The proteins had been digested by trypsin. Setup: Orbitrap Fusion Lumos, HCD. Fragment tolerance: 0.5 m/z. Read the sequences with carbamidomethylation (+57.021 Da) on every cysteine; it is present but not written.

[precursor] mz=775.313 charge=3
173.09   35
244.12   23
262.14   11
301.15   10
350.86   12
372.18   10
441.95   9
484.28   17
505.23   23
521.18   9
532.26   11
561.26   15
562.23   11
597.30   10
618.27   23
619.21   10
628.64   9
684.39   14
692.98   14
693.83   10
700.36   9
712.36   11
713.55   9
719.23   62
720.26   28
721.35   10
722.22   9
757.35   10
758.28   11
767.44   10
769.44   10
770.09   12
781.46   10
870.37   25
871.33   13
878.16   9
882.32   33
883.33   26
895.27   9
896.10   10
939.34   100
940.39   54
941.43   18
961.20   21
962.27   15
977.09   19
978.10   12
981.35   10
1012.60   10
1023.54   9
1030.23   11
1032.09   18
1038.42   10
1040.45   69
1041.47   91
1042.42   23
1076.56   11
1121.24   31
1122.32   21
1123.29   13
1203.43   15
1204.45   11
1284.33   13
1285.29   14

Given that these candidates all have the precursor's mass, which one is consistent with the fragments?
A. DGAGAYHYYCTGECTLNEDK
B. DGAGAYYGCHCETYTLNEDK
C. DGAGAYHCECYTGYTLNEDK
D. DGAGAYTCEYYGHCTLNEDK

Answer: C
Totals of matched b and y ions: 14 for A, 17 for B, 25 for C and 16 for D.

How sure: 99%
Ions assigned:
173.09,b2
244.12,b3 or y2-H2O
262.14,y2
301.15,b4
372.18,b5
505.23,y4
561.26,b10++
597.30,y14+++
618.27,y5
619.21,y5 isotope
684.39,b12-H2O++
719.23,y6
720.26,y6 isotope
769.44,p-H2O+++
882.32,y7
895.27,y14++
939.34,y8
940.39,y8 isotope
961.20,b9
962.27,b9 isotope
977.09,y15++
1012.60,y16++
1032.09,b18++ or y17-H2O++
1040.45,y9
1076.56,y18++
1121.24,b10
1122.32,b10 isotope
1203.43,y10
1204.45,y10 isotope
1284.33,b11